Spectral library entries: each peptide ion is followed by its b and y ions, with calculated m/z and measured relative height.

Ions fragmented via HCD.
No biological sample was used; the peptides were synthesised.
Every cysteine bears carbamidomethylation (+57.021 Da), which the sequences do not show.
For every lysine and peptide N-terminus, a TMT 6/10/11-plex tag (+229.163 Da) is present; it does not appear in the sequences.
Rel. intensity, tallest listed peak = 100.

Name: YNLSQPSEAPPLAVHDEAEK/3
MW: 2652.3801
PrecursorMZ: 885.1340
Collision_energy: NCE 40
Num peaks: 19
376.28 64 y1
393.23 29 b1
505.32 28 y2
507.28 66 b2
576.36 32 y3
620.36 54 b3
705.40 48 y4
707.39 63 b4
717.89 9 y11²⁺
820.42 46 y5
835.45 100 b5
957.48 36 y6
1019.54 12 b7
1056.55 11 y7
1127.59 9 y8
1148.58 25 b8
1219.62 21 b9
1337.73 8 y10
1434.78 6 y11

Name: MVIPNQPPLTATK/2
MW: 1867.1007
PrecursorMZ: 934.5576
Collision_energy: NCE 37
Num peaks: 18
361.21 51 b1
376.28 34 y1
460.28 100 b2
477.32 12 y2
478.80 10 y7²⁺
548.36 12 y3
573.36 62 b3
648.38 1 y10²⁺
649.41 15 y4
762.49 3 y5
784.46 6 b5
859.55 16 y6
912.52 12 b6
956.60 57 y7
1084.66 2 y8
1198.70 2 y9
1295.75 20 y10
1408.84 2 y11

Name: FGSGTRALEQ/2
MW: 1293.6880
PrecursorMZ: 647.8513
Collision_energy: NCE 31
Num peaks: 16
147.08 23 y1
276.12 9 y2
377.24 23 b1
418.23 20 b6²⁺
434.26 9 b2
453.75 7 b7²⁺
510.30 13 b8²⁺
521.29 6 b3
574.82 100 b9²⁺
578.31 6 b4
616.34 3 y5
679.36 4 b5
717.39 3 y6
774.41 5 y7
861.44 7 y8
918.46 22 y9

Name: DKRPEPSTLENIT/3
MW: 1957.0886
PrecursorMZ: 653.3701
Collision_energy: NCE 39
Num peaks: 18
120.07 52 y1
233.15 22 y2
345.20 65 b1
351.73 3 b2²⁺
429.78 22 b3²⁺
478.31 5 b4²⁺
542.83 69 b5²⁺
591.36 5 b6²⁺
634.87 31 b7²⁺
685.40 64 b8²⁺
702.46 3 b2
741.94 43 b9²⁺
806.46 94 b10²⁺
807.46 12 y12²⁺
858.56 3 b3
863.48 100 b11²⁺
1084.65 3 b5
1268.74 1 b7

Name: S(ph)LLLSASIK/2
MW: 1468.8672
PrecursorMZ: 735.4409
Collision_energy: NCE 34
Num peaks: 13
376.28 91 y1
397.17 42 b1
489.36 26 y2
510.25 10 b2
576.39 52 y3
623.34 40 b3
647.43 41 y4
734.46 100 y5
736.42 30 b4
823.45 2 b5
847.55 63 y6
960.63 32 y7
1073.71 23 y8

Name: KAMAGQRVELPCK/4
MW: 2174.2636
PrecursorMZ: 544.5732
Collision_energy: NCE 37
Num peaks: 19
294.22 10 b1²⁺
317.18 40 y3²⁺
329.74 20 b2²⁺
376.28 30 y1
395.26 20 b3²⁺
401.25 20 b7³⁺
430.78 20 b4²⁺
477.28 50 b9³⁺
514.98 20 b10³⁺
523.32 20 b6²⁺
536.31 30 y2
633.36 100 y3
658.37 10 y9²⁺
693.89 30 y10²⁺
715.42 30 b9²⁺
746.44 20 y4
759.41 10 y11²⁺
771.96 20 b10²⁺
794.93 20 y12²⁺

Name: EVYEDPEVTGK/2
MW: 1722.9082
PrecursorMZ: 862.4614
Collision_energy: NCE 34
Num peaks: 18
359.21 28 b1
376.28 7 y1
433.30 13 y2
458.28 23 b2
534.34 18 y3
621.34 12 b3
633.41 10 y4
750.39 15 b4
762.46 2 y5
859.51 100 y6
865.41 95 b5
974.54 10 y7
1091.51 5 b7
1103.58 6 y8
1190.58 6 b8
1266.64 9 y9
1291.63 2 b9
1365.71 5 y10

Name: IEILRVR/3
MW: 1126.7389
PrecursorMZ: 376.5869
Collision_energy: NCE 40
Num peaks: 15
175.12 100 y1
215.65 3 y3²⁺
272.19 3 y4²⁺
274.19 28 y2
328.73 19 y5²⁺
343.25 65 b1
393.25 12 y6²⁺
427.79 3 b5²⁺
430.29 31 y3
472.30 94 b2
543.37 14 y4
585.38 13 b3
656.46 3 y5
698.46 3 b4
785.50 6 y6

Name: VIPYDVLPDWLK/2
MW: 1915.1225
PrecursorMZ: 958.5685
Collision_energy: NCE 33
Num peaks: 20
329.24 79 b1
376.28 25 y1
442.32 100 b2
489.36 8 y2
539.38 1 b3
675.44 35 y3
702.44 3 b4
790.47 2 y4
794.45 2 y11²⁺
817.47 20 b5
887.52 42 y5
916.53 9 b6
1000.60 8 y6
1029.62 12 b7
1099.67 9 y7
1214.70 3 y8
1241.70 6 b9
1377.76 1 y9
1474.81 18 y10
1587.90 2 y11